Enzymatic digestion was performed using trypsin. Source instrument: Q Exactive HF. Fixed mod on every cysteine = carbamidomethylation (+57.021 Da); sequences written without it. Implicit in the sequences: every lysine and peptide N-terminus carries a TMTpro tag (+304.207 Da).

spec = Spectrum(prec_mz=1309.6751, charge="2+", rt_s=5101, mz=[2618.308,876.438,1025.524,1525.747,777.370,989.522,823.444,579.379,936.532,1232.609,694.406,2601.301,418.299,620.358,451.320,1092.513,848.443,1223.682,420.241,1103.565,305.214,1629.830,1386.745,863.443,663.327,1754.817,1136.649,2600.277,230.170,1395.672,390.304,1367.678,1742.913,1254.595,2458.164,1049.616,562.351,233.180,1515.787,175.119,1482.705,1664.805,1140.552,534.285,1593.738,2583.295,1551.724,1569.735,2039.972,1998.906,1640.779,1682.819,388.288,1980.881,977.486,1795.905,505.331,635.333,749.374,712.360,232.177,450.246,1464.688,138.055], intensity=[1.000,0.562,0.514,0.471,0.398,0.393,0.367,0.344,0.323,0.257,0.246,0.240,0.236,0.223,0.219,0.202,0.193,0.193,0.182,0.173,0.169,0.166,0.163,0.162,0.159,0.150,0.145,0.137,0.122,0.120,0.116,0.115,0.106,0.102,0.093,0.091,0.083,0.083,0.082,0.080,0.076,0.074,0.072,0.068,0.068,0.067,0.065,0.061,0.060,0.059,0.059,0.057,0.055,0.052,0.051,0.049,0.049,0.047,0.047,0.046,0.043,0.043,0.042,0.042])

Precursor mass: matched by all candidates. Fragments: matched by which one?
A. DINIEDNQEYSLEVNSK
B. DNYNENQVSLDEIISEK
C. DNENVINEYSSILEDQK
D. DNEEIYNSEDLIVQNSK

C, namely DNENVINEYSSILEDQK.

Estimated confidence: 0.99
Fragment assignments: 305.214 whole tag | 420.241 b1 | 451.320 y1 | 534.285 b2 | 562.351 y2-NH3 | 579.379 y2 | 635.333 a3 | 663.327 b3 | 694.406 y3 | 749.374 a4 | 777.370 b4 | 823.444 y4 | 848.443 a5 | 863.443 y12-NH3^2+ | 876.438 b5 | 936.532 y5 | 989.522 b6 | 1049.616 y6 | 1103.565 b7 | 1136.649 y7 | 1223.682 y8 | 1232.609 b8 | 1367.678 a9 | 1386.745 y9 | 1395.672 b9 | 1464.688 b10-H2O | 1482.705 b10 | 1515.787 y10 | 1551.724 b11-H2O | 1569.735 b11 | 1629.830 y11 | 1664.805 b12-H2O | 1682.819 b12 | 1742.913 y12 | 1795.905 b13 | 2039.972 b15
Probably co-isolated: ISDQDNDGTLNDAELNFFQR, 2+, precursor 1308.63. Ions: 175.119 y1 | 450.246 y3 | 505.331 b2 | 620.358 b3 | 977.486 b6 | 1092.513 b7